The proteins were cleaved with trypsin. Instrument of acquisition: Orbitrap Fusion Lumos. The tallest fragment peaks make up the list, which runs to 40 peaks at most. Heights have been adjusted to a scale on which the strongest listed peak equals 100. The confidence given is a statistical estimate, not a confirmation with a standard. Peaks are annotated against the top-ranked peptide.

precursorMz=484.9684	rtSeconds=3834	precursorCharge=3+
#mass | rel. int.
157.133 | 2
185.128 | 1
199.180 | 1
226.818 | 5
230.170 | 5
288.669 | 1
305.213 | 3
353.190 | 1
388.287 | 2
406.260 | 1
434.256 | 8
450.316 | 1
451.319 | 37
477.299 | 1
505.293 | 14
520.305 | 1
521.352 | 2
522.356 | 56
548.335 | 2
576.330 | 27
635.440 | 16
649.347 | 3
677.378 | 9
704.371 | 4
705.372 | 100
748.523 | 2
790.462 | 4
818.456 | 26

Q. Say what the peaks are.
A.
451.319	y1 +K[+304.2071]
522.356	y2 +A
635.440	y3 +L
748.523	y4 +I
434.256	b1 +[+304.2071]-E
505.293	b2 +A
576.330	b3 +A
705.372	b4 +E
818.456	b5 +I
406.260	a1
477.299	a2
548.335	a3
677.378	a4
790.462	a5
157.133	int LA-CO
185.128	int LA
305.213	intact tag

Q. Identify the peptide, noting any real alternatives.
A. [+304.2071]-EAAEILAK[+304.2071]
Probability correct: 0.99

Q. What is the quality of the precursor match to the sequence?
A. Theoretical m/z = 484.9688, thus error = -0.8 ppm.

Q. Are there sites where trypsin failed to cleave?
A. Missed cleavages: none.

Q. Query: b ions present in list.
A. b1, b2, b3, b4 and b5.